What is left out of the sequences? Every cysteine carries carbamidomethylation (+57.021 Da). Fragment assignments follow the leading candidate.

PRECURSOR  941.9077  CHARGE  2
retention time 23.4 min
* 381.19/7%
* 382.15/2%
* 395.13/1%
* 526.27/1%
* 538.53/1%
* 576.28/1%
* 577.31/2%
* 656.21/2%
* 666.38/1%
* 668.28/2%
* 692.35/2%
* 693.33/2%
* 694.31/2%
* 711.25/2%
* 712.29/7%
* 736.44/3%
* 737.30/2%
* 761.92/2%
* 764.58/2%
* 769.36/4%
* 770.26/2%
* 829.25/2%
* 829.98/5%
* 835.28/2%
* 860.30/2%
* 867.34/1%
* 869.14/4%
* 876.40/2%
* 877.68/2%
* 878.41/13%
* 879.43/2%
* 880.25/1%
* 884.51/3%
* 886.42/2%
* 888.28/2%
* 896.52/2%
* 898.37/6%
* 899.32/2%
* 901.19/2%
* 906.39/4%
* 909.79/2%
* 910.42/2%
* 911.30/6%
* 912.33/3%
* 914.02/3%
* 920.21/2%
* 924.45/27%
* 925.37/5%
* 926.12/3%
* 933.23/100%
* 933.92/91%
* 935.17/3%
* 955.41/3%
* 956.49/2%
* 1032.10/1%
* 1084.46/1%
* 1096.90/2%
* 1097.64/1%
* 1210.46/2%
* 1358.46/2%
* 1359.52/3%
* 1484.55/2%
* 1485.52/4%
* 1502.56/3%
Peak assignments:
381.19 → y3 +PHK
656.21 → y5 +CD
769.36 → y6 +L
884.51 → y7 +D
955.41 → y8 +A
1358.46 → y11 +CNE
736.44 → y12++ +I
1502.56 → b13
910.42 → b8-H2O
911.30 → b8-NH3
1484.55 → b13-H2O
1485.52 → b13-NH3
1359.52 → a12
933.23 → precursor-H2O++
382.15 → y3 iso1
770.26 → y6 iso1
912.33 → b8-NH3 iso1
956.49 → y8 iso1
Candidates: {"QPGEICNEADLCDPHK": 0.99}
Modifications: only the fixed ones
Elemental formula: C76H119N23O29S2
Mass error: +1.2 ppm
Matched intensity: 40%
Cleavages seen: 7 of 15
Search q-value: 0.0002
Measured neutral mass: 1881.801 Da
Order not fixed by the main ion series: Q1-E4, C6-E8, C12-D13, P14-K16

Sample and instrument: Sample details: run type: standard; material: synthetic tryptic peptide pool. Run on Orbitrap Fusion ETD, fragmented with CID. Fragment masses are of low resolution, good to about 0.5 m/z. Origin: chemical peptide synthesis.